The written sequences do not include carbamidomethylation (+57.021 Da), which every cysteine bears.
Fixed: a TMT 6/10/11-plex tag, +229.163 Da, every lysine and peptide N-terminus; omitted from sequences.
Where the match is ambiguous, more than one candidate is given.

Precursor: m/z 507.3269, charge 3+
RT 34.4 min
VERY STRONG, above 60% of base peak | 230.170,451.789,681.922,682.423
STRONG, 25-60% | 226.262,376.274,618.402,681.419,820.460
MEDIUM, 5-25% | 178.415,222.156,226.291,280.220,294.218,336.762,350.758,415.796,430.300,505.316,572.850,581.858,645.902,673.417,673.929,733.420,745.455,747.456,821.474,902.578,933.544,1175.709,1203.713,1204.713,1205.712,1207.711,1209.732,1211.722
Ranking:
1) KLSDLEK | 99%
Modifications: only the fixed ones | Chemical formula: C60[13C]12H125N12[15N]3O19 | Calculated mass: 1518.9590 Da | Precursor mass error: -0.1 ppm | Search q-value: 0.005 | From protein: CAP-Gly domain-containing linker protein 1 (CLIP1, P30622) | Location: 1007-1013 | Species: Homo sapiens | Stretches of unproven order: none
Peaks accounted for:
376.274 → y_1
505.316 → y_2
618.402 → y_3
733.420 → y_4
820.460 → y_5
933.544 → y_6
294.218 → b_1(2+)
350.758 → b_2(2+)
902.578 → b_4
451.789 → b_4(2+)
572.850 → b_6(2+)
230.170 → intact tag

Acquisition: Sample species: Homo sapiens. The enzyme used for digestion was trypsin. Fragment spectra were generated by HCD and measured on Orbitrap Fusion.